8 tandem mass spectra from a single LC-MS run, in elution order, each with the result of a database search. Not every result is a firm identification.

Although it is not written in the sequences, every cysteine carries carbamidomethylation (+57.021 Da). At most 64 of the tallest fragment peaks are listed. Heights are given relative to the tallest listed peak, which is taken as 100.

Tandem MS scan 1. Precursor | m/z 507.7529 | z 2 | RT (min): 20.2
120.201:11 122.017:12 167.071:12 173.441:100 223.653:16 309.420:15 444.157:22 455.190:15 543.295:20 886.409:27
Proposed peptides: {"KGDGNPNQGK": "60%"}
Marked peaks: b5-NH3 455.190, y5 543.295, y9 886.409

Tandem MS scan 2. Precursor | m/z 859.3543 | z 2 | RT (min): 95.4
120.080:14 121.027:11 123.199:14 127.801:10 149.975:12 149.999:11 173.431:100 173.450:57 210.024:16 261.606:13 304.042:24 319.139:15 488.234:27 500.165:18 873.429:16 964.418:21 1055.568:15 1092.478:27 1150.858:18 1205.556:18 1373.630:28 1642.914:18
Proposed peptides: not identified

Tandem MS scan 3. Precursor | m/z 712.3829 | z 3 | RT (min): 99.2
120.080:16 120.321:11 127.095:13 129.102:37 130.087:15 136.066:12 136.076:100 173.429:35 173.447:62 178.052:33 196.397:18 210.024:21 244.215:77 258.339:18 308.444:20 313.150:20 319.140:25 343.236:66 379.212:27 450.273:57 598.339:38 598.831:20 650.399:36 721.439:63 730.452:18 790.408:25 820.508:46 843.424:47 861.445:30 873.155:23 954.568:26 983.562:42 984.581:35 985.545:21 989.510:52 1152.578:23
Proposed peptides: {"(-17.03)-QKPLPDGAAQYYVAGHLPVK": "90%"}
Mass error: +2.7 ppm | Explained intensity: 54%
Marked peaks: y1-H2O 129.102, y1-NH3 130.087, Imm-Y 136.076, y3 343.236, AGHL internal 379.212, b4 450.273, y6 650.399, y7 721.439, b8 790.408, y8 820.508, y16^2 843.424, b9 861.445, y9 983.562, b10 989.510, b11 1152.578

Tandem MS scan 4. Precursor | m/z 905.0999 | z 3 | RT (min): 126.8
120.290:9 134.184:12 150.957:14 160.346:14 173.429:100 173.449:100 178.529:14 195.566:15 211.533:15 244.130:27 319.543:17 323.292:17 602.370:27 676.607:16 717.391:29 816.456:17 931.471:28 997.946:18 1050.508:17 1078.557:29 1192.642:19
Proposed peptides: {"SVGLM(+15.99)NLETNNSDMLFDVDGELRK": "50%", "SVGLMNLETNNSDM(+15.99)LFDVDGELRK": "40%"}
Localization is not certain.
Marked peaks (top candidate): b3 244.130, y5 602.370, y6 717.391, y7 816.456, y8 931.471, y9 1078.557

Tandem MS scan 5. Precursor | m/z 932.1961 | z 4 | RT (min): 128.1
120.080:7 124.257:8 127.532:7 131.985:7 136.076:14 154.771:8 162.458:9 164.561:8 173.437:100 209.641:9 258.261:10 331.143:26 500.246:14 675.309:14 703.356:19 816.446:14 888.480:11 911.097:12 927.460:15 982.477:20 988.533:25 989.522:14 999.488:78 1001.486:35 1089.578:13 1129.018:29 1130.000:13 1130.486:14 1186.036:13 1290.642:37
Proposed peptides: none found

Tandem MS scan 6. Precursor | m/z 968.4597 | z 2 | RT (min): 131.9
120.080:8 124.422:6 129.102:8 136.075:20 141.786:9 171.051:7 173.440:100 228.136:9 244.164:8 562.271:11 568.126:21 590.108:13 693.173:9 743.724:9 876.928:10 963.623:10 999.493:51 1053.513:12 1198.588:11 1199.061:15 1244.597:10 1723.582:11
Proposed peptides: no peptide assigned

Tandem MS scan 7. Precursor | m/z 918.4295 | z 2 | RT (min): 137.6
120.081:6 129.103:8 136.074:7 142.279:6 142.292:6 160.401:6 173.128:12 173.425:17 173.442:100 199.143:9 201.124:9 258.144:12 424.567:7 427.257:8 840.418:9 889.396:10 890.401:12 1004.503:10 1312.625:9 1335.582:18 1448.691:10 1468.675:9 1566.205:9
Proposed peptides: {"TVGMLSNMISFYDMAR": "60%"}
Marked peaks: Imm-F 120.081, Imm-Y 136.074, a2 173.128, b2 201.124, b3 258.144, y7 889.396

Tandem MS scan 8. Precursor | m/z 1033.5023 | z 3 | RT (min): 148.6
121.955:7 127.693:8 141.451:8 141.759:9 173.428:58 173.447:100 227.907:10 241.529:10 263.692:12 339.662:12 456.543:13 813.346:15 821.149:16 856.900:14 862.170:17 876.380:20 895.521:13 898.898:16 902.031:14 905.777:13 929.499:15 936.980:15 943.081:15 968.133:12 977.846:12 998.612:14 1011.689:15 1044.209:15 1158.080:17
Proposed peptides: no reliable match

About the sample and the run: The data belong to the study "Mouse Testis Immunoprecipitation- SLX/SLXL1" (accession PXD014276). Sample: Mus musculus. Conditions of this sample: material: testis lysate; treatment: SLX/SLXL1 antibody immunoprecipitation. Digest: trypsin. The method of fragmentation was HCD.